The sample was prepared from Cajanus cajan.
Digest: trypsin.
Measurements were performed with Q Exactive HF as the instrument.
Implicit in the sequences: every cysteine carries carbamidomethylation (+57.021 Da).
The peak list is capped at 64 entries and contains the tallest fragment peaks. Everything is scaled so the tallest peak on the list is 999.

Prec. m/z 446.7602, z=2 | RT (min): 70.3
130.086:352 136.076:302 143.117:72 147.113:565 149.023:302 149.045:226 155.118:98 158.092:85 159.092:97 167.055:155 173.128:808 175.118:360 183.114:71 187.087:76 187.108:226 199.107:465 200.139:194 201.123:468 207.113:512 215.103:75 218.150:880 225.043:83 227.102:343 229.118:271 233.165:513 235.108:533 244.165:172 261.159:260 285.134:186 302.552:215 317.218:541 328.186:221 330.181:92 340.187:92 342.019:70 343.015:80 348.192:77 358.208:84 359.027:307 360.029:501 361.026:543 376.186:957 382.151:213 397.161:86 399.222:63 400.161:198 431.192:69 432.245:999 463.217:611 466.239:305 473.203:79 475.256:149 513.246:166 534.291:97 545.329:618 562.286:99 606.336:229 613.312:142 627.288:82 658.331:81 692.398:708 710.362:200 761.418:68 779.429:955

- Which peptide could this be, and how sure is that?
  LSFIDVAK (confidence 99%)

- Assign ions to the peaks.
  130.086 [y1-NH3+], 147.113 [y1+], 173.128 [a2+], 183.114 [b2-H2O+], 200.139 [y2-H2O+], 201.123 [b2+], 218.150 [y2+], 317.218 [y3+], 328.186 [int. IDV], 330.181 [b3-H2O+], 348.192 [b3+], 376.186 [int. FID], 399.222 [int. IDVA], 432.245 [y4+], 463.217 [int. SFID], 475.256 [int. FIDV], 545.329 [y5+], 692.398 [y6+], 761.418 [y7-H2O+], 779.429 [y7+]

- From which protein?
  Fe-S cluster assembly factor HCF101, chloroplastic (KK1_028933, A0A151S3B4), residues 320 to 327.

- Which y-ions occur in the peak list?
  y1, y2, y3, y4, y5, y6 and y7.